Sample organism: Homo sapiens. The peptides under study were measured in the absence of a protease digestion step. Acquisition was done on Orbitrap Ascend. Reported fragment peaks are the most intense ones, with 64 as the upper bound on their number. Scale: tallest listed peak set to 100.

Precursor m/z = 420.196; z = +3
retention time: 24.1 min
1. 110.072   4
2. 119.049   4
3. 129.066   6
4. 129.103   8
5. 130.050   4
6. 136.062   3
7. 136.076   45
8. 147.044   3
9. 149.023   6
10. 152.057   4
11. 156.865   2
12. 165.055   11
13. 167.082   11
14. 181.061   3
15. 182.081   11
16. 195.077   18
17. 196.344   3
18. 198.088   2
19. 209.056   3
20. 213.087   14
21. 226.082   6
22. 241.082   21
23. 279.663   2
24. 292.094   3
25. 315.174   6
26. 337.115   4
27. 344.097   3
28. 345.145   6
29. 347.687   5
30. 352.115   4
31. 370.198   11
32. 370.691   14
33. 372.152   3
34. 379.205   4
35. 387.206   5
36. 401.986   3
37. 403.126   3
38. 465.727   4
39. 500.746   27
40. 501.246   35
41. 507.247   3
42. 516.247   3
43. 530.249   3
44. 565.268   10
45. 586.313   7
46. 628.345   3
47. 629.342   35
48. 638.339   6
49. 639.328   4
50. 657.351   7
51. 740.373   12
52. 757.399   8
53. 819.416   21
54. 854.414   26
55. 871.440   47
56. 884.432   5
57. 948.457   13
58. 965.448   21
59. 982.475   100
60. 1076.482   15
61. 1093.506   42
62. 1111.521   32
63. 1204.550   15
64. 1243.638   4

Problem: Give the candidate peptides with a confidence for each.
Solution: EEENQKRYY, 0.99

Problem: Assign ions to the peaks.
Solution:
mz,ion
136.076,imm(Y)
182.081,y1
241.082,b2-H2O
315.174,y4^2
345.145,y2
370.691,y5-NH3^2
372.152,internal-ENQ
379.205,y5^2
500.746,y7^2
501.246,y3
530.249,b8-H2O^2
565.268,y8^2
629.342,y4
740.373,y5-NH3
757.399,y5
854.414,y6-NH3
871.440,y6
982.475,y7-H2O
1111.521,y8-H2O

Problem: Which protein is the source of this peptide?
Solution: ATPase family AAA domain-containing protein 2 (ATAD2, Q6PL18), residues 287 to 295.

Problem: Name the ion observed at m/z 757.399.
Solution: mz=757.399; ion=y5; description=the last 5 residues (QKRYY), charge 1+

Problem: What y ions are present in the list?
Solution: y1, y2, y3, y4, y5, y6, y7 and y8.

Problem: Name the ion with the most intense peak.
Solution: At m/z 982.475 the ion is y7-H2O, which denotes the last 7 residues (ENQKRYY), charge 1+ after loss of water.